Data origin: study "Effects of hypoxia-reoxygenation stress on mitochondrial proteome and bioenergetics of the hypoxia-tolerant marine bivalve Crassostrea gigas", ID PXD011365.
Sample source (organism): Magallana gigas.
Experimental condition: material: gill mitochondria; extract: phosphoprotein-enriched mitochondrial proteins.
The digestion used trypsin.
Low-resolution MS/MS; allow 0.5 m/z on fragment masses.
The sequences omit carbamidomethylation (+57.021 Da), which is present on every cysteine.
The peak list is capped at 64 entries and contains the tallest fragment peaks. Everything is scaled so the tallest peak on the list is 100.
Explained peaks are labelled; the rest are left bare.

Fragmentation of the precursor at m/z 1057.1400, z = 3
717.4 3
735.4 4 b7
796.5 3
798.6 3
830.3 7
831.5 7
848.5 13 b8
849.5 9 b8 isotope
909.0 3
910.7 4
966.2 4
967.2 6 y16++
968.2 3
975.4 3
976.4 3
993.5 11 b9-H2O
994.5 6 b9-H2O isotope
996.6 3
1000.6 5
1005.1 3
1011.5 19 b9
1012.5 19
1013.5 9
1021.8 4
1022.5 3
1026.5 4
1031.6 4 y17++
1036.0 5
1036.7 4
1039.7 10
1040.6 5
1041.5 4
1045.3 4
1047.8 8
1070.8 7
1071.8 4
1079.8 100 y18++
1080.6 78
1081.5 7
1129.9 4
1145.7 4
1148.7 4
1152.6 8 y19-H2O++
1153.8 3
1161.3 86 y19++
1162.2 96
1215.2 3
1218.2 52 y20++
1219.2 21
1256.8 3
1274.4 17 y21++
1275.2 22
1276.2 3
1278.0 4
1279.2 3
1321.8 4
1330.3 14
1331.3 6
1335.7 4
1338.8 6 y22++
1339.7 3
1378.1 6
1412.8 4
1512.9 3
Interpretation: GDSSFQLLYPEDM(ox)EEN(deam)DLEEATHIIEK (0.65)